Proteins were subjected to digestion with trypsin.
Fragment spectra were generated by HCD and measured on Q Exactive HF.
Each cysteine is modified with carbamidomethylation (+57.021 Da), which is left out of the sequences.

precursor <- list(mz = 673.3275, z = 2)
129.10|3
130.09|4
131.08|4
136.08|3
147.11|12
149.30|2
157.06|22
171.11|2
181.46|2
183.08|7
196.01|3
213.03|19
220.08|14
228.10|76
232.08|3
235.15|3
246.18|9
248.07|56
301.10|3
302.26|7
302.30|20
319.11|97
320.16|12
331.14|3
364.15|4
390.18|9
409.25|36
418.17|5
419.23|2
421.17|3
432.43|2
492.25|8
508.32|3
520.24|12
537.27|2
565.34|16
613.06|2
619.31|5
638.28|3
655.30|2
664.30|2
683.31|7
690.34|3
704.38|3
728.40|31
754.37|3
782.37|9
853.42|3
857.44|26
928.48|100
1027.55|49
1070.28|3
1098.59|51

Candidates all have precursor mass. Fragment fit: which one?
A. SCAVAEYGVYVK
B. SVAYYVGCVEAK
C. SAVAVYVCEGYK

SCAVAEYGVYVK, listed as A.

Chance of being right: 99%
Ions assigned:
928.48,y8
319.11,b3
248.07,b2
1098.59,y10
1027.55,y9
409.25,y3
728.40,y6
857.44,y7
565.34,y5
220.08,a2
147.11,y1
320.16,internal YGV
246.18,y2
390.18,a4
418.17,b4
130.09,y1-17
364.15,internal AEY
136.08,immonium Y
232.08,internal CA
301.10,b3-18
508.32,y4
129.10,y1-18
331.14,internal CAV
419.23,internal GVYV
171.11,internal AV